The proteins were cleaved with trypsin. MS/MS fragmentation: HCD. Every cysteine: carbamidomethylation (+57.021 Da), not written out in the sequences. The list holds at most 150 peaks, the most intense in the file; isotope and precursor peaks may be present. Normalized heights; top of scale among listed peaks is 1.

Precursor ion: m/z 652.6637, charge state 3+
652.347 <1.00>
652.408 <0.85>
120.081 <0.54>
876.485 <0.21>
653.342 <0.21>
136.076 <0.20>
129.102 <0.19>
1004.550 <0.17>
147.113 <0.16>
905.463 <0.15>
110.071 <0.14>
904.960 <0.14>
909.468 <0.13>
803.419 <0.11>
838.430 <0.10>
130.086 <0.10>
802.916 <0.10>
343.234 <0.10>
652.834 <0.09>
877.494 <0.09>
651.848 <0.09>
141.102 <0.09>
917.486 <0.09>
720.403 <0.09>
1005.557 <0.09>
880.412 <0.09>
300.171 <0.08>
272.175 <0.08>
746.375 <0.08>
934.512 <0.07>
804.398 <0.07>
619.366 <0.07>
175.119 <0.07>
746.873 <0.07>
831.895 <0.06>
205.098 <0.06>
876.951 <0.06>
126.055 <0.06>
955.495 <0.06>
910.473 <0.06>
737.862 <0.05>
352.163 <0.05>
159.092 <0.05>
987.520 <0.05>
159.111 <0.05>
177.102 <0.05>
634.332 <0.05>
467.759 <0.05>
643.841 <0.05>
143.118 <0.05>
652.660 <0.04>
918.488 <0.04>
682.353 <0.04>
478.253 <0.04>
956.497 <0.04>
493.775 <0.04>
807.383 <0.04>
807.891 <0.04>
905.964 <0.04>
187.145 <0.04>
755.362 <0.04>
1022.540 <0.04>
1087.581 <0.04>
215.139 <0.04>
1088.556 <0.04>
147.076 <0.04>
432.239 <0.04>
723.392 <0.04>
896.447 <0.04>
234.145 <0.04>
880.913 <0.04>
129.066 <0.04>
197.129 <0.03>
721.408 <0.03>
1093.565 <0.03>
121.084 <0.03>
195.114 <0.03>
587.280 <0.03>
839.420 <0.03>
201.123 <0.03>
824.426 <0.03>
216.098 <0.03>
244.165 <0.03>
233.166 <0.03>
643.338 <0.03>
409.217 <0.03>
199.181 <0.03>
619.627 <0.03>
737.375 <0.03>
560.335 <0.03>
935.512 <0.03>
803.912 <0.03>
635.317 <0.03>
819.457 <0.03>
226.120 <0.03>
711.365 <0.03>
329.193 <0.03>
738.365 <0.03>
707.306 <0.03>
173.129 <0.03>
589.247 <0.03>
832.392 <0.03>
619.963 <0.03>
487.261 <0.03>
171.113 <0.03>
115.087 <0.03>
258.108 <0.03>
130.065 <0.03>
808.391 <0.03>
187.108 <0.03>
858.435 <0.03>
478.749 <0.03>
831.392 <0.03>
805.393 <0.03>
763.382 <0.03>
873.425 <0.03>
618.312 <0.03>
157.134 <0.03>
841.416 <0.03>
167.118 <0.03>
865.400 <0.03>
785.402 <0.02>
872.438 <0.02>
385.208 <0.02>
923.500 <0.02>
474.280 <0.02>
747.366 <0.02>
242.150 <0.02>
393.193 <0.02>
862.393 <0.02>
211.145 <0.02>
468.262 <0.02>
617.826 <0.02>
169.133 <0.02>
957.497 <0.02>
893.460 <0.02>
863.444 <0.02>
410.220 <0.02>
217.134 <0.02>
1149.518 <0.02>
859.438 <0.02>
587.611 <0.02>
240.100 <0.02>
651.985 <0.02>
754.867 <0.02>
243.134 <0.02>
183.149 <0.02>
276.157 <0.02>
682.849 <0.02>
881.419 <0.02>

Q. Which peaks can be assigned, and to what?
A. y1 147.113, y3 343.234, y7 872.438, y9 1087.581, y10(2+) 617.826, y11(2+) 682.353, y12(2+) 746.375, y13(2+) 802.916, y15(2+) 904.960, b2 205.098, b3 352.163, b13(2+) 807.383, y1-H2O 129.102, y1-NH3 130.086, y12-H2O(2+) 737.375, y12-NH3(2+) 737.862, b15-H2O(2+) 896.447, a2 177.102, immonium F 120.081, immonium F iso1 121.084, y11(2+) iso1 682.849, y12-NH3(2+) iso1 738.365, y12(2+) iso1 746.873, y13(2+) iso1 803.419, b13(2+) iso1 807.891, b13(2+) iso2 808.391, y15(2+) iso1 905.463, y15(2+) iso2 905.964

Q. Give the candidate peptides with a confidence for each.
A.
* FGFLQEFSKEERDPVK (0.99)

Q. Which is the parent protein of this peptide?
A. Contactin-2 (CNTN2, Q02246, Homo sapiens), residues 129 to 144; number of other genes with the same peptide: 1.

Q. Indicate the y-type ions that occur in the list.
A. y1, y3, y7, y9, y10, y11, y12, y13 and y15.

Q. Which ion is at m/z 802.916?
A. The peak at m/z 802.916 belongs to y13(2+), i.e. the last 13 residues (LQEFSKEERDPVK), charge 2+.

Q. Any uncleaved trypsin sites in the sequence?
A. No cut occurred after K9 and R12, so the count is 2.